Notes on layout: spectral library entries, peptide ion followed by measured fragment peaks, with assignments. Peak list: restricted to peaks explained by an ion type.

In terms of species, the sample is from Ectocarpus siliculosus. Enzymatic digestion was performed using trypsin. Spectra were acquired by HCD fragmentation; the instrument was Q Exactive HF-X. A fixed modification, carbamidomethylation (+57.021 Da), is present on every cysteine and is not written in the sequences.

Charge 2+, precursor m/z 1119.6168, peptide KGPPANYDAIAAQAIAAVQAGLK
317.218 [29.8] (y3)
388.256 [36.9] (y4)
516.314 [42.0] (y5)
615.384 [26.0] (y6)
649.337 [17.3] (b13++)
684.849 [56.9] (b14++)
686.425 [25.4] (y7)
741.389 [20.9] (b15++)
757.458 [41.0] (y8)
776.910 [26.6] (b16++)
812.431 [21.8] (b17++)
843.398 [36.0] (b8)
870.543 [13.1] (y9)
961.510 [14.2] (b20++)
1027.056 [100.0] (y21++)
1055.563 [36.3] (y22++)
1098.559 [32.3] (b11)
1111.111 [38.1] (p-NH3++)
1140.679 [23.8] (y12)
1169.598 [19.2] (b12)
1211.719 [37.0] (y13)
1297.653 [15.2] (b13)
1368.684 [20.5] (b14)
1395.842 [26.9] (y15)
1481.768 [26.8] (b15)
1510.858 [20.9] (y16)
1552.801 [18.8] (b16)
1722.909 [23.3] (b18)
Reliability: 99%